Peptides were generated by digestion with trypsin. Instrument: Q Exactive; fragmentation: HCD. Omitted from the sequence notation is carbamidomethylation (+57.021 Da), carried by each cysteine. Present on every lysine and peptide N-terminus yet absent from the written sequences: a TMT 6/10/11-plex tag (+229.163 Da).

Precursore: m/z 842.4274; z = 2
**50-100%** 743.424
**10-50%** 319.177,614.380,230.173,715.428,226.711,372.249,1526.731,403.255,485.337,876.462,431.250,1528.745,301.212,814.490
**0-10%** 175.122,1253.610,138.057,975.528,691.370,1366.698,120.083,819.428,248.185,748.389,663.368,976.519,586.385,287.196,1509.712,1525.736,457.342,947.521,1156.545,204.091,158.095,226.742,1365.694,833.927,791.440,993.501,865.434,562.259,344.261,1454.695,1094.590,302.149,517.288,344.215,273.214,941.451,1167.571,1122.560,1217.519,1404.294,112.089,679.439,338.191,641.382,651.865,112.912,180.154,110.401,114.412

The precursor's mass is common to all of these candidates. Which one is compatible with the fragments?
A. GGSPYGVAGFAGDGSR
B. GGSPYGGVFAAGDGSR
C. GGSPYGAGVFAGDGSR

C, namely GGSPYGAGVFAGDGSR. In terms of matched b and y ions, the counts are 15 for A, 14 for B and 18 for C.

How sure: confident, 99%
What each peak is:
319.177 → y3
230.173 → tag ion
403.255 → a3
876.462 → b8
431.250 → b3
175.122 → y1
1253.610 → y13
975.528 → b9
691.370 → b5
1366.698 → b13 iso1
120.083 → F immonium
819.428 → b7
748.389 → b6
663.368 → a5
976.519 → b9 iso1
287.196 → b1
1509.712 → b15
947.521 → a9
1156.545 → y12
158.095 → y1-NH3
1365.694 → b13
833.927 → prec-NH3^2+
791.440 → a7
993.501 → y11
865.434 → y9
562.259 → y6
1094.590 → a10
302.149 → y3-NH3
344.215 → b2
1122.560 → b10
112.089 → R-NH3 immonium